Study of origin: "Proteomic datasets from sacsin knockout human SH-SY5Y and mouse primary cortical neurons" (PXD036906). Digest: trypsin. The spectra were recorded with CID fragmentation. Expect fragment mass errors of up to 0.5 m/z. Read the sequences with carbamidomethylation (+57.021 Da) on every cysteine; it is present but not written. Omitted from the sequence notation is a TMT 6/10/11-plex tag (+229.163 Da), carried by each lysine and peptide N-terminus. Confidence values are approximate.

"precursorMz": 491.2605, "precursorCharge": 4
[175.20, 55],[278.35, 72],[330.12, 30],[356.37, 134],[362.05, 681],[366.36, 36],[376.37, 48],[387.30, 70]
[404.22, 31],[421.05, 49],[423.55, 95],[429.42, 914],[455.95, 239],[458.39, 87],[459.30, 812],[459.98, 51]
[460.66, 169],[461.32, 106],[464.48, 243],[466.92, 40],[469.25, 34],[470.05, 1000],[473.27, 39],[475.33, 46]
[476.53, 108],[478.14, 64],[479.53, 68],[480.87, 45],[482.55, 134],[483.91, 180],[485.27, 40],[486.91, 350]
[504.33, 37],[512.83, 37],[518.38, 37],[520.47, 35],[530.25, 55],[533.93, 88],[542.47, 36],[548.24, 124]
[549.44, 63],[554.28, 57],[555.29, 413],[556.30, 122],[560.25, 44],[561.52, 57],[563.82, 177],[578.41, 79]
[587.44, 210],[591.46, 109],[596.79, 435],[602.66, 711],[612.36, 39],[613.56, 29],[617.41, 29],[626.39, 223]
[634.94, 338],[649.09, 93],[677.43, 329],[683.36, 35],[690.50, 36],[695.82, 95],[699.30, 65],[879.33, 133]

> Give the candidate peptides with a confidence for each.
SSGSESDRSERPALVR (0.99)

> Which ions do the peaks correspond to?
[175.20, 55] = y1,[278.35, 72] = n/a,[330.12, 30] = n/a,[356.37, 134] = y6²⁺,[362.05, 681] = y9³⁺,[366.36, 36] = n/a,[376.37, 48] = n/a,[387.30, 70] = y3
[404.22, 31] = b2,[421.05, 49] = n/a,[423.55, 95] = n/a,[429.42, 914] = y11³⁺,[455.95, 239] = n/a,[458.39, 87] = y4,[459.30, 812] = n/a,[459.98, 51] = n/a
[460.66, 169] = n/a,[461.32, 106] = b3,[464.48, 243] = y8²⁺,[466.92, 40] = n/a,[469.25, 34] = n/a,[470.05, 1000] = b11³⁺,[473.27, 39] = n/a,[475.33, 46] = n/a
[476.53, 108] = n/a,[478.14, 64] = n/a,[479.53, 68] = n/a,[480.87, 45] = n/a,[482.55, 134] = n/a,[483.91, 180] = n/a,[485.27, 40] = n/a,[486.91, 350] = precursor-H2O⁴⁺
[504.33, 37] = n/a,[512.83, 37] = n/a,[518.38, 37] = b8²⁺,[520.47, 35] = n/a,[530.25, 55] = b4-H2O,[533.93, 88] = n/a,[542.47, 36] = y9²⁺,[548.24, 124] = b4
[549.44, 63] = n/a,[554.28, 57] = n/a,[555.29, 413] = y5,[556.30, 122] = y5+i,[560.25, 44] = n/a,[561.52, 57] = n/a,[563.82, 177] = b14³⁺,[578.41, 79] = n/a
[587.44, 210] = n/a,[591.46, 109] = n/a,[596.79, 435] = b15³⁺,[602.66, 711] = n/a,[612.36, 39] = n/a,[613.56, 29] = n/a,[617.41, 29] = n/a,[626.39, 223] = b10²⁺
[634.94, 338] = n/a,[649.09, 93] = n/a,[677.43, 329] = b5,[683.36, 35] = n/a,[690.50, 36] = n/a,[695.82, 95] = b11-NH3²⁺ or b11-H2O²⁺,[699.30, 65] = n/a,[879.33, 133] = b7

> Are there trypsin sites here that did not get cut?
Missed cleavage count: 1; located after R8.